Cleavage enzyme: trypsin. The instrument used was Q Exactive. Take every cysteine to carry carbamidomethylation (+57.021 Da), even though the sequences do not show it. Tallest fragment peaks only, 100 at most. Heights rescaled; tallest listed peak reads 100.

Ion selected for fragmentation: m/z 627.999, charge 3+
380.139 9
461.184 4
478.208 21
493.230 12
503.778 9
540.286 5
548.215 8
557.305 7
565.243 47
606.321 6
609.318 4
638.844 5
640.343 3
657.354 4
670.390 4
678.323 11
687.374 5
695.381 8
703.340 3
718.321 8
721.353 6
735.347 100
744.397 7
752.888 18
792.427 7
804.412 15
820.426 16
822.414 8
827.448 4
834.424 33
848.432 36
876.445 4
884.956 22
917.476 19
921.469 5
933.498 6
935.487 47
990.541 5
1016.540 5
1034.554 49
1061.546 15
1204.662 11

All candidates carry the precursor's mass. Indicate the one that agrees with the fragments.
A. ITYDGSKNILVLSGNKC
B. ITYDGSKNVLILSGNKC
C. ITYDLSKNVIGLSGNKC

Final answer: C, ITYDLSKNVIGLSGNKC. Matched b and y ion counts: 9 for A, 9 for B and 16 for C.

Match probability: 0.99
Matched peaks: y(4)-NH3 at 461.184; y(4) at 478.208; b(4) at 493.230; y(5)-NH3 at 548.215; y(5) at 565.243; b(5) at 606.321; y(12)++ at 638.844; y(6) at 678.323; y(13)++ at 695.381; y(7)-NH3 at 718.321; y(7) at 735.347; y(14)++ at 752.888; b(7)-NH3 at 804.412; y(15)++ at 834.424; y(8) at 848.432; y(16)-NH3++ at 876.445; y(16)++ at 884.956; b(8)-H2O at 917.476; b(8) at 935.487; b(9)-H2O at 1016.540; b(9) at 1034.554; y(10) at 1061.546; b(11) at 1204.662